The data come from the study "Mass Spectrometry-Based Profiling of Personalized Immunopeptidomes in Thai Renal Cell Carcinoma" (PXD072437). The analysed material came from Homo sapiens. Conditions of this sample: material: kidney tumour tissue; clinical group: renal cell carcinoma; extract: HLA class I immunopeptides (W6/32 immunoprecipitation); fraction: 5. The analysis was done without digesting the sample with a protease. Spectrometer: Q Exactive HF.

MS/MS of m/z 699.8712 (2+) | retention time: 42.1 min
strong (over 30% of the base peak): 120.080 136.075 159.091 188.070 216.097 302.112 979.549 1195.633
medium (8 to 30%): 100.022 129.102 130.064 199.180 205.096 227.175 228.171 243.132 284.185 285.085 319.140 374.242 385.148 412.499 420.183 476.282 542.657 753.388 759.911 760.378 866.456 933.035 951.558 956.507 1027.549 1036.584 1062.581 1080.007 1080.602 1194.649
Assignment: (pyro)-QVKREELITNW - almost certain, 99%
Mods: cyclisation to pyroglutamate on the N-terminus | Chemical formula: C63H99N17O19 | Theoretical neutral mass: 1397.7303 Da | Precursor error: -1.8 ppm | Bonds covered: 5 of 10 | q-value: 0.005 | Protein: Spectrin alpha chain, non-erythrocytic 1 (SPTAN1, Q13813) | Position in protein: 333-343 | Protein's organism: Homo sapiens | Observed mass: 1397.728 Da | Residues whose order the peaks leave open: Q1-E6
Peak assignments:
159.091  Imm-W
205.096  y1
302.112  y2-NH3
319.140  y2
420.183  y3
753.388  b6
866.456  b7
951.558  a8
979.549  b8
1062.581  b9-H2O
1080.602  b9
1194.649  b10